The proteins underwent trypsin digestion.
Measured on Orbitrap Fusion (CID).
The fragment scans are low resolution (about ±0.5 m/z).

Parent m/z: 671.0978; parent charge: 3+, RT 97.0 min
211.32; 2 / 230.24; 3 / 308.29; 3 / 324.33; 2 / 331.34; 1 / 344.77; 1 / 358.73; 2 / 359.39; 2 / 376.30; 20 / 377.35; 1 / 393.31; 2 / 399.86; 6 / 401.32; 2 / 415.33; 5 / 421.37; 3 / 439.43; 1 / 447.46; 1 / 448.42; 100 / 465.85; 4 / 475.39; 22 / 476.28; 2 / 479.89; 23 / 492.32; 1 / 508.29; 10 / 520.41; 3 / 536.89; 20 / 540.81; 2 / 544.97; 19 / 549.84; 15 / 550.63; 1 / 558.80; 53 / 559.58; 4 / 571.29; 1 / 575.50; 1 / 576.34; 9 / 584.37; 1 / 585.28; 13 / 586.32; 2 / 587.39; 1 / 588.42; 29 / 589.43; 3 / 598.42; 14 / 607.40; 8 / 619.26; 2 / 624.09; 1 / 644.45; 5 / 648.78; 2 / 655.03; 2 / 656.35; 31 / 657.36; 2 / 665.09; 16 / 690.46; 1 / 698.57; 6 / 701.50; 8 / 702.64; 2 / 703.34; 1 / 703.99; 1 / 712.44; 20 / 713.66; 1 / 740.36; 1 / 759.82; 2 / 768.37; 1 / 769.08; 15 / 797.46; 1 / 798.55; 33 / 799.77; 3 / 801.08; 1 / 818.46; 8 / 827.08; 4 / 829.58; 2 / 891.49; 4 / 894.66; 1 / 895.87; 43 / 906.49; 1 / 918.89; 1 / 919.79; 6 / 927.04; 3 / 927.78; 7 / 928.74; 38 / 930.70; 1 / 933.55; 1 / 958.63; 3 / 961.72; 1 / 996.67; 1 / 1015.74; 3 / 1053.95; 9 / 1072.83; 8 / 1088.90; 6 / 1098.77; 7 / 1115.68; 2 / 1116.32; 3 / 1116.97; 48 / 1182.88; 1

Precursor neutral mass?
2010.272 Da; that is (m/z − 1.00728) times 3.

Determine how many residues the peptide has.
12 residues long.

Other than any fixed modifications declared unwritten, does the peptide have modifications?
Yes, the peptide bears a TMT 6/10/11-plex tag on the N-terminus, a TMT 6/10/11-plex tag on K2 and a TMT 6/10/11-plex tag on K12.

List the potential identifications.
#1 [TMT6plex]-EK[TMT6plex]LEGTPPILVK[TMT6plex], 99%

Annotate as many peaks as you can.
- y6 2+, 448.42
- b6 2+, 558.80
- y5, 798.55
- b8 2+, 656.35
- y3, 588.42
- b4 2+, 479.89
- y2, 475.39
- b9 2+, 712.44
- y1, 376.30
- precursor-H2O 3+, 665.09
- b6-H2O 2+, 549.84
- b10 2+, 769.08
- b7-H2O 2+, 598.42
- b5 2+, 508.29
- y4, 701.50
- b7 2+, 607.40
- b6-H2O, 1098.77
- y5 2+, 399.86
- b2-H2O, 698.57
- b3 2+, 415.33
- y11 2+, 827.08
- b5, 1015.74
- b4, 958.63
- y3 13C, 589.43
- b2 2+, 358.73
- y2 13C, 476.28
- y4 13C, 702.64
- y1 13C, 377.35

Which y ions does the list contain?
y1, y2, y3, y4, y5, y6 and y11.